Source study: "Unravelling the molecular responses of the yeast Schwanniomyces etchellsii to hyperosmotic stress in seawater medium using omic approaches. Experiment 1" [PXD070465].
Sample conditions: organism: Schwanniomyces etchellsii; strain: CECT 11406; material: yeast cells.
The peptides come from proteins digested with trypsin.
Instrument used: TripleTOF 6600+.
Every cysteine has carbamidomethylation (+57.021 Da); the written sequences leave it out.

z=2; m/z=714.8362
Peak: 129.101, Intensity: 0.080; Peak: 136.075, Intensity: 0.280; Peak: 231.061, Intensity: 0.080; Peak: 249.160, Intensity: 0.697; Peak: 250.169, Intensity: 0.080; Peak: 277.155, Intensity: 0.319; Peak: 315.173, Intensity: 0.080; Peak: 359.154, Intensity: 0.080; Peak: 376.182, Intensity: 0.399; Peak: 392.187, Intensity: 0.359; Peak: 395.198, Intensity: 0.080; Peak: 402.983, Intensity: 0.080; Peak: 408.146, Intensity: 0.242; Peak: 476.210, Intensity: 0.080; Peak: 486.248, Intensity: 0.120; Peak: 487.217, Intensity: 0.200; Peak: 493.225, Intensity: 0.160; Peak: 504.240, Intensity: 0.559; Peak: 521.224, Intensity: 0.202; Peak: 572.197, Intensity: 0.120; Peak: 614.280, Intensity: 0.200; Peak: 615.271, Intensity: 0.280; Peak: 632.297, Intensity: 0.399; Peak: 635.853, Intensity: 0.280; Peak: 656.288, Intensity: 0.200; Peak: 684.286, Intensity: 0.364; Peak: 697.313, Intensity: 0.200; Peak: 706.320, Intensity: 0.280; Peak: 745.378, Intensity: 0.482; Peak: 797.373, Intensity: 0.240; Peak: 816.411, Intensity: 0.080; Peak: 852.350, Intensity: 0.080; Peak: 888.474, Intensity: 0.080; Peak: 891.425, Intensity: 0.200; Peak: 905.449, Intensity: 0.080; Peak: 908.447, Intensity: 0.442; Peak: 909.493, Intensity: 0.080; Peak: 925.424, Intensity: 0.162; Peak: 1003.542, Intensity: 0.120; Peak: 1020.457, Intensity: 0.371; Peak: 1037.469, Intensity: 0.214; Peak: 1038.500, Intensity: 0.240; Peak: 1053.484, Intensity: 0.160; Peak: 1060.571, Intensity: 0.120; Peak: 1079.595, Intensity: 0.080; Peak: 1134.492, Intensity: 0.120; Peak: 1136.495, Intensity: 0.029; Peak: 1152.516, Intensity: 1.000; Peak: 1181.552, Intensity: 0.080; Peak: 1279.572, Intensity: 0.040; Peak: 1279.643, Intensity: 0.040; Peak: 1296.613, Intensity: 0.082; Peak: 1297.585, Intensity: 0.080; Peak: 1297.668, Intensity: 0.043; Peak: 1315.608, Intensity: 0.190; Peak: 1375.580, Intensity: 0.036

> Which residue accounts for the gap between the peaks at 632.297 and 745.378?
Here the gap is 113.081, a match for leucine or isoleucine (L/I) with its residue mass of 113.084.

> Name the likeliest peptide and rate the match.
LYDEYLQQKDN
Match confidence: almost certain

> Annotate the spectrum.
1152.52 [y9] | 249.16 [a2] | 504.24 [y4] | 745.38 [y6] | 908.45 [y7] | 376.18 [y3] | 632.30 [y5] | 1020.46 [y8-NH3] | 684.29 [b5] | 392.19 [b3] | 277.16 [b2] | 136.08 [immonium Y] | 615.27 [y5-NH3] | 706.32 [prec-NH3²⁺] | 797.37 [b6] | 521.22 [b4] | 487.22 [y4-NH3] | 614.28 [y5-H2O] | 656.29 [a5] | 891.43 [y7-NH3] | 925.42 [b7] | 493.23 [a4] | 1053.48 [b8] | 1134.49 [y9-H2O] | 1296.61 [b10] | 231.06 [y2-NH3] | 359.15 [y3-NH3] | 1297.59 [y10-H2O] | 1279.57 [b10-NH3]